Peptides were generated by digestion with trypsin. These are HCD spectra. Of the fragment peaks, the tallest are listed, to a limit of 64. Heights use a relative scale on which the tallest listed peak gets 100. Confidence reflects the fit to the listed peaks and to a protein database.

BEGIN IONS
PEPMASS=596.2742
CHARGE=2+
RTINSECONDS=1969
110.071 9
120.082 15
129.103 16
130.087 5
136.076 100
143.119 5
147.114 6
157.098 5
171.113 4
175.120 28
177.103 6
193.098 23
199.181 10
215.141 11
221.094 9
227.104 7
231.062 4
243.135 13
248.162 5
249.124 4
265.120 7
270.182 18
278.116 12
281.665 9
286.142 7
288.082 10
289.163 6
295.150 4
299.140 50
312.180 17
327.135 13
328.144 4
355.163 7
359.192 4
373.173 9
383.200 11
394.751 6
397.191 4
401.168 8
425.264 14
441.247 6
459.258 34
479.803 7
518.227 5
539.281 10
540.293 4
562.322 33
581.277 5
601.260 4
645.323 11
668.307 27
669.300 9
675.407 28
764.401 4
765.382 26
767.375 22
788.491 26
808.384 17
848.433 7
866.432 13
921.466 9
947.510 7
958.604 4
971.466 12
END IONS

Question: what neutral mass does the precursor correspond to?
In daltons, 1190.534, from (m/z − 1.00728) × 2.

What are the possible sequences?
GYGFVSYENR
Confidence in the match: 99%

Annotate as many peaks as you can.
136.076 -> immonium Y, 175.120 -> y1, 668.307 -> y5, 193.098 -> a2, 767.375 -> y6, 120.082 -> immonium F, 278.116 -> b3, 971.466 -> y8, 221.094 -> b2, 289.163 -> y2, 581.277 -> y4